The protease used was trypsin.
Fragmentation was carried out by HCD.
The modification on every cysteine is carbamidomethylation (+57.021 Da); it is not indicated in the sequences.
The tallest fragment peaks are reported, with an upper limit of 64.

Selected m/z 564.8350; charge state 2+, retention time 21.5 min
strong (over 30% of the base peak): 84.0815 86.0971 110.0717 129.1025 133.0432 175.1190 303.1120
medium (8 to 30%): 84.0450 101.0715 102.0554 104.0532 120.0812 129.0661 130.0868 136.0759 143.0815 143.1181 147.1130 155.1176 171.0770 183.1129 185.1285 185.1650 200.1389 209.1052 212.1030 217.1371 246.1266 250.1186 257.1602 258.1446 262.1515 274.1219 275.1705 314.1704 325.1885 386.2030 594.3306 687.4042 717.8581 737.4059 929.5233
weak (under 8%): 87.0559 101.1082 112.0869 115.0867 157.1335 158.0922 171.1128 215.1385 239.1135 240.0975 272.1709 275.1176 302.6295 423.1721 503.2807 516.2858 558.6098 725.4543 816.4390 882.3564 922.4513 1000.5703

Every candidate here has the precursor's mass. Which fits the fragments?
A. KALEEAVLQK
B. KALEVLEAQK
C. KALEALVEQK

C
b and y ions matched to peaks: 7 for A, 7 for B and 10 for C.

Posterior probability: 0.99
Fragment annotation: 147.1130 is y1+ | 275.1705 is y2+ | 503.2807 is y4+ | 687.4042 is y6+ | 816.4390 is y7+ | 929.5233 is y8+ | 1000.5703 is y9+ | 200.1389 is b2+ | 257.1602 is b5++ | 725.4543 is b7+ | 129.1025 is y1-H2O+ | 130.0868 is y1-NH3+ | 258.1446 is y2-NH3+ | 386.2030 is y3-H2O+ | 183.1129 is b2-NH3+ | 101.1082 is a1+ | 314.1704 is int(ALE) | 84.0450 is imm. E-H2O | 84.0815 is imm. K-NH3 | 86.0971 is imm. L/I | 101.0715 is imm. Q | 102.0554 is imm. E